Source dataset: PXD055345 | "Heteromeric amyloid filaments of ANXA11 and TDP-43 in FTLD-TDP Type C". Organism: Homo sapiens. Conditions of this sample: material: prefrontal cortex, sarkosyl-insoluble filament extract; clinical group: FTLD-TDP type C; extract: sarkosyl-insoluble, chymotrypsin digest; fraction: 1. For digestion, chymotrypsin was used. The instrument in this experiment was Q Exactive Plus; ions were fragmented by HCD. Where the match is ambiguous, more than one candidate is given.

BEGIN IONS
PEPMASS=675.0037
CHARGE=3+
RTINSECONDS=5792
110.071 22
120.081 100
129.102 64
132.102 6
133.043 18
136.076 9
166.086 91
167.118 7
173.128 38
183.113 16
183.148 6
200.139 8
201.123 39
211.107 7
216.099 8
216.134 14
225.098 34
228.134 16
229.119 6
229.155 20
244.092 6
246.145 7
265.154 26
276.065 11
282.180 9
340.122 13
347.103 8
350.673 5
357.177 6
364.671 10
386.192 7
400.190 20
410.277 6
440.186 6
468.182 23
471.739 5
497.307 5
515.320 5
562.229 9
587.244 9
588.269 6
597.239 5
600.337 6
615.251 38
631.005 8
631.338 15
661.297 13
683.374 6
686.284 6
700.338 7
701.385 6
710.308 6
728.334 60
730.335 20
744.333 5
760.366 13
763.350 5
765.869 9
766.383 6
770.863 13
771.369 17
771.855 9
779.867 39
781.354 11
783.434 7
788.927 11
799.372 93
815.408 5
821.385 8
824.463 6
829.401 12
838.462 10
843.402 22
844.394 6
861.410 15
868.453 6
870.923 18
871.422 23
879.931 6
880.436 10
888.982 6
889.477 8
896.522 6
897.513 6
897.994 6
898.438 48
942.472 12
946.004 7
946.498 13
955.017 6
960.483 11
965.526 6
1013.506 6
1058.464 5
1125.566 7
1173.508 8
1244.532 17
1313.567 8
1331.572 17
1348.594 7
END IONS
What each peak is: y1 +F 166.086 | y2 +V 265.154 | y9 965.526 | y10 +C[Carbamidomethyl] 1125.566 | b2 +SH 225.098 | b3 +D 340.122 | b5 +GA 468.182 | b6 +F 615.251 | b7 +L 728.334 | b7++ 364.671 | b8 +A 799.372 | b8++ 400.190 | b9 +V 898.438 | b10 +C[Carbamidomethyl] 1058.464 | b12 +DA 1244.532 | b13 +S 1331.572 | b14++ +K 730.335 | b15++ +V 779.867 | b16++ +V 829.401 | b17++ +T 879.931 | b6-H2O 597.239 | b8-H2O 781.354 | b9-H2O 880.436 | b13-H2O 1313.567 | b15-H2O++ 770.863 | b17-H2O++ 870.923 | a5 440.186 | a7 700.338 | internal-VT-CO 173.128 | internal-VT-H2O 183.113 | internal-VT 201.123 | internal-SK 216.134 | internal-DGA 244.092 | internal-C[Carbamidomethyl]D 276.065 | internal-C[Carbamidomethyl]DA 347.103 | imm. H 110.071 | imm. F 120.081 | imm. C(cam) 133.043 | b15-H2O++ iso1 771.369 | b17-H2O++ iso1 871.422
Putative peptide: SHDGAFLAVC[Carbamidomethyl]DASKVVTVF
Confidence in the match: high
PTMs: carbamidomethylation on C10
Error: +0.6 ppm
Intensity explained: 64%
Bonds covered: 15 of 18
Species: Homo sapiens
Stretches of unproven order: S1-H2, G4-A5, D11-A12
Probable second peptide in the scan: LNEQVKAIKELGDHVTNL, 3+, precursor 674.37. Ions: y1 132.102 | b2 228.134 | y2 246.145 | b3 357.177 | b7 783.434 | y8 868.453 | b8 896.522